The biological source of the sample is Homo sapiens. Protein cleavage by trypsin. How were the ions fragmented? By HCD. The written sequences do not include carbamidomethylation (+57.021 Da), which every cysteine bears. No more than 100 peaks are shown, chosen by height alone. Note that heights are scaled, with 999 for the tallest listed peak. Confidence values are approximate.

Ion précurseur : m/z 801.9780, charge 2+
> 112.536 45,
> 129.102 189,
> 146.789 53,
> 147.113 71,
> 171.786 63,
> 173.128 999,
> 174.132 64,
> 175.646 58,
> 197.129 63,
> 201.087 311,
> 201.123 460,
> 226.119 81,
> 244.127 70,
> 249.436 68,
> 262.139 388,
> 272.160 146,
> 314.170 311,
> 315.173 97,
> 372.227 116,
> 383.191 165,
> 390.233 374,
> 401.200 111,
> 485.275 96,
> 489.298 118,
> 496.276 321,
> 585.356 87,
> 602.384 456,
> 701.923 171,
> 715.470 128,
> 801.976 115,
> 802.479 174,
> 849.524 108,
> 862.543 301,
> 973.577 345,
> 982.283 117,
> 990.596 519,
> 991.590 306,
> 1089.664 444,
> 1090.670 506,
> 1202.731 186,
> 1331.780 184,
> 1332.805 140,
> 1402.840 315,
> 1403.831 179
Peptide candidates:
  TVAELVQFLLVKDK - 0.99
Mods: none
Chemical formula: C75H127N17O21
Monoisotopic mass: 1601.9392 Da
Matched intensity: 91%
Precursor neutral mass: 1601.941 Da
Fragment matches: {"129.102": "y1-H2O", "147.113": "y1", "173.128": "a2", "174.132": "a2 iso1", "201.087": "int(AE)", "201.123": "b2", "244.127": "y2-H2O", "262.139": "y2", "272.160": "b3", "314.170": "int(AEL)", "315.173": "int(AEL) iso1", "372.227": "y3-H2O", "383.191": "b4-H2O", "390.233": "y3", "401.200": "b4", "489.298": "y4", "496.276": "b5-H2O", "585.356": "y5-NH3", "602.384": "y5", "701.923": "y12^2+", "715.470": "y6", "801.976": "parent^2+", "802.479": "parent^2+ iso1", "862.543": "y7", "973.577": "y8-NH3", "990.596": "y8", "991.590": "y8 iso1", "1089.664": "y9", "1090.670": "y9 iso1", "1202.731": "y10", "1331.780": "y11", "1402.840": "y12", "1403.831": "y12 iso1"}